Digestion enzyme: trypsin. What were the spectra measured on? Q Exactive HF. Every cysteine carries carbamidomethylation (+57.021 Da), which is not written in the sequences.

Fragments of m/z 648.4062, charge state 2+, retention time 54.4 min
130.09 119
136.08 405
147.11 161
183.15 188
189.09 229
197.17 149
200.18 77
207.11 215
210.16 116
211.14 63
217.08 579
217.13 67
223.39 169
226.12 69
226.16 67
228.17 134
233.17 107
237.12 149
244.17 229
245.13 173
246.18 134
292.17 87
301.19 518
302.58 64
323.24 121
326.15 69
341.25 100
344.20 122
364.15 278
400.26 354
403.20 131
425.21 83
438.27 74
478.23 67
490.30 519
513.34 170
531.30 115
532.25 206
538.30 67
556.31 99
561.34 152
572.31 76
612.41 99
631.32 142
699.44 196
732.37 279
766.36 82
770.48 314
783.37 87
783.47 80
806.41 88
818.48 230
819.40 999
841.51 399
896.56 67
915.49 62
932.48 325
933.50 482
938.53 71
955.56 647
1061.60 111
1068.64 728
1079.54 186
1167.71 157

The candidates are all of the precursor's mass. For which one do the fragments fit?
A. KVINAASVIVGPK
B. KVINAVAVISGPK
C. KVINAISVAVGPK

Option A. Ion matches (b and y): 16 for A, 10 for B and 12 for C.

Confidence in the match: firm
Interpreted peaks: 147.11 [y1] | 244.17 [y2] | 301.19 [y3] | 400.26 [y4] | 513.34 [y5] | 612.41 [y6] | 699.44 [y7] | 770.48 [y8] | 841.51 [y9] | 955.56 [y10] | 1068.64 [y11] | 1167.71 [y12] | 228.17 [b2] | 341.25 [b3] | 783.47 [b8] | 896.56 [b9] | 130.09 [y1-NH3] | 226.16 [y2-H2O] | 938.53 [y10-NH3] | 210.16 [b2-H2O] | 211.14 [b2-NH3] | 323.24 [b3-H2O] | 438.27 [b4-NH3] | 200.18 [a2]